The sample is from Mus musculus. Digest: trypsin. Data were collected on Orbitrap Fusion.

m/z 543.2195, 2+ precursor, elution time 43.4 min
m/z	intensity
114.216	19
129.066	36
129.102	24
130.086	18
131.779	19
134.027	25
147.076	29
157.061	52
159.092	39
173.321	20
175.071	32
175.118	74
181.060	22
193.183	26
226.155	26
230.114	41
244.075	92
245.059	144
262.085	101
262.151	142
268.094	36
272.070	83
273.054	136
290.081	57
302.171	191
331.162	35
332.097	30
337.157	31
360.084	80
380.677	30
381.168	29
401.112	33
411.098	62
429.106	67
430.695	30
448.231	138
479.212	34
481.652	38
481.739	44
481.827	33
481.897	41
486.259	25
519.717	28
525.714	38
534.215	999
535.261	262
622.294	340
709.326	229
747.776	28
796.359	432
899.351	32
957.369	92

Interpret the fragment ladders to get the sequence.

Since the precursor at m/z 543.2195 has charge 2+, its neutral mass is 1084.424 Da.

The y ions, taken from the C-terminus, build up from water plus a proton (19.018):
y1 175.118: +156.100 = R
y2 262.151: +87.033 = S
y3 448.231: +186.080 = W
y4 535.261: +87.030 = S
y5 622.294: +87.033 = S
y6 709.326: +87.032 = S
y7 796.359: +87.033 = S
y8 957.369: +161.010 = C(+58.01)
What is left from the last y ion to MH+: 128.06 = Q

The assignment is QC(+58.01)SSSSWSR, and calculation gives its mass as 1084.424 Da.

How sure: near certain, 99%
Peaks accounted for: 147.08 = int. SS-CO | 157.06 = int. SS-H2O | 159.09 = immonium W | 175.07 = int. SS | 175.12 = y1 | 262.09 = a2 | 262.15 = y2 | 272.07 = b2-H2O | 273.05 = b2-NH3 | 290.08 = b2 | 360.08 = b3-NH3 | 448.23 = y3 | 534.22 = precursor-H2O++ | 535.26 = y4 | 622.29 = y5 | 709.33 = y6 | 796.36 = y7 | 957.37 = y8